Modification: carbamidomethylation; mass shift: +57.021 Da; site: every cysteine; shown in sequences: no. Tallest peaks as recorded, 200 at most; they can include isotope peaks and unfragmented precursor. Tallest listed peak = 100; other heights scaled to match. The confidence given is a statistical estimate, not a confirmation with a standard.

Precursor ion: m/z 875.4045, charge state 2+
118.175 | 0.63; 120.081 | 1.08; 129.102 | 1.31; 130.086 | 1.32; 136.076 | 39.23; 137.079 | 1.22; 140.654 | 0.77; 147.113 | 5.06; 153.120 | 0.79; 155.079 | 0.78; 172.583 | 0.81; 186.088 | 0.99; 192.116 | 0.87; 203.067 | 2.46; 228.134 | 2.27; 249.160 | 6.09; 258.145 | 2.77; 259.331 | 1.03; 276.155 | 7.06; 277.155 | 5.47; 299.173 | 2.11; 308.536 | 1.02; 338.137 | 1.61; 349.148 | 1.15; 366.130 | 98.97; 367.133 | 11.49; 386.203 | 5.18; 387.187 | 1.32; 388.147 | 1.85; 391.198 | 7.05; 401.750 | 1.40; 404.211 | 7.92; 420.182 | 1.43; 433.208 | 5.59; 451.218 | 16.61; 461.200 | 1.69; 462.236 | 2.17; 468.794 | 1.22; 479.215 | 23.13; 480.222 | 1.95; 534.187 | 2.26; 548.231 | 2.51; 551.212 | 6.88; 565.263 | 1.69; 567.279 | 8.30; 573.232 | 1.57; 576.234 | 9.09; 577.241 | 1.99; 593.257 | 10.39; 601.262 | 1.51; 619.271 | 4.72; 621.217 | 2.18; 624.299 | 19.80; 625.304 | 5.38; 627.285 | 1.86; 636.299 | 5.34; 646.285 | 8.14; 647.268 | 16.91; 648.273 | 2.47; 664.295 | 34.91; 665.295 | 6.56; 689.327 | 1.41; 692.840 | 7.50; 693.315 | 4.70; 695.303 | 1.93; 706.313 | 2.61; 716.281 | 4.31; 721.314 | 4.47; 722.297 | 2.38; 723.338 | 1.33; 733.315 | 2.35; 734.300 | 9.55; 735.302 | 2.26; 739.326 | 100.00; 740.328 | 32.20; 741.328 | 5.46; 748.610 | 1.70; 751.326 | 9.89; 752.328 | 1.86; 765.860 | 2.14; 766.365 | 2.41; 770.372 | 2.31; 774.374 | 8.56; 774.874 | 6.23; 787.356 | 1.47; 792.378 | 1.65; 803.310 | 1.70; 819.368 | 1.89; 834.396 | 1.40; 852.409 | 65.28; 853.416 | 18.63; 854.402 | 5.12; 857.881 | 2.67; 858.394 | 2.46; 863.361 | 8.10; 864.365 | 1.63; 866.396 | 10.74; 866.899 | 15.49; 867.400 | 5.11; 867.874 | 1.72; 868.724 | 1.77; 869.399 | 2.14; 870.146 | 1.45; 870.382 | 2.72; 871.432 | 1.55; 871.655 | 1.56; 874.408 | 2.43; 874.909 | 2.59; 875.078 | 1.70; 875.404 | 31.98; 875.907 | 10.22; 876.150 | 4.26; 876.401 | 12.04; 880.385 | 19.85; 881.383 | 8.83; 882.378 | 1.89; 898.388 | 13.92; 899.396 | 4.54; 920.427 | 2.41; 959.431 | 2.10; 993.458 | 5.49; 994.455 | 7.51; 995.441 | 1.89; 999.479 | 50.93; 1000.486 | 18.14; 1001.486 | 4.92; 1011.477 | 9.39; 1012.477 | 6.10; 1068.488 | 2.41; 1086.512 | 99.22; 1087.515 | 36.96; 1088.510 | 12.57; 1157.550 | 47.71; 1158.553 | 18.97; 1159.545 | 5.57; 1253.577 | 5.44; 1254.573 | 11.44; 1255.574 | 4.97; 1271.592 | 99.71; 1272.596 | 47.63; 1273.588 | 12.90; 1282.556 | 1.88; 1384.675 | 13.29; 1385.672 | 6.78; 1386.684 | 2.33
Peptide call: SDYINASFIN[+0.9840]GYQEK 0.99
Modifications: deamidation on N10
Elemental formula: C78H112N18O28
Share of listed intensity explained: 91%
Bond coverage: 13 of 14
Organism: Homo sapiens
Stretches of unproven order: S1-D2
Marked peaks:
y1+	147.113
y2+	276.155
y3+	404.211
y4+	567.279
y5+	624.299
y6+	739.326
y7+	852.409
y8+	999.479
y9+	1086.512
y10+	1157.550
y11+	1271.592
y11++	636.299
y12+	1384.675
y12++	692.840
y13++	774.374
b2+	203.067
b3+	366.130
b4+	479.215
b5+	593.257
b6+	664.295
b7+	751.326
b8+	898.388
b9+	1011.477
y1-H2O+	129.102
y1-NH3+	130.086
y2-H2O+	258.145
y3-H2O+	386.203
y3-NH3+	387.187
y6-H2O+	721.314
y6-NH3+	722.297
y7-H2O+	834.396
y11-H2O+	1253.577
y11-NH3+	1254.573
y13-NH3++	765.860
b4-H2O+	461.200
b5-NH3+	576.234
b6-H2O+	646.285
b6-NH3+	647.268
b7-H2O+	733.315
b7-NH3+	734.300
b8-H2O+	880.385
b9-NH3+	994.455
a3+	338.137
a4+	451.218
a5+	565.263
precursor-H2O++	866.396
precursor++	875.404
internal-NA	186.088
internal-IN	228.134
internal-YI-CO	249.160
internal-YI	277.155
internal-INA	299.173
internal-YIN	391.198
internal-FIN[+0.9840]G	433.208
internal-YINA	462.236
imm F	120.081
imm Y	136.076
imm Y iso1	137.079
b3+ iso1	367.133
b4+ iso1	480.222
b5-NH3+ iso1	577.241
y5+ iso1	625.304
b6-NH3+ iso1	648.273
b6+ iso1	665.295
b7-NH3+ iso1	735.302
y6+ iso1	740.328
y6+ iso2	741.328
b7+ iso1	752.328
y13-NH3++ iso1	766.365
y13++ iso1	774.874
y7+ iso1	853.416
precursor-H2O++ iso1	866.899
precursor-H2O++ iso2	867.400
precursor++ iso1	875.907
precursor++ iso2	876.401
b8-H2O+ iso1	881.383
b8+ iso1	899.396
y8+ iso1	1000.486
y8+ iso2	1001.486
b9+ iso1	1012.477
y9+ iso1	1087.515
y9+ iso2	1088.510
y10+ iso1	1158.553
y11-NH3+ iso1	1255.574
y11+ iso1	1272.596
y11+ iso2	1273.588
y12+ iso1	1385.672
y12+ iso2	1386.684

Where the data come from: The material is from Homo sapiens. Precursors were fragmented using HCD.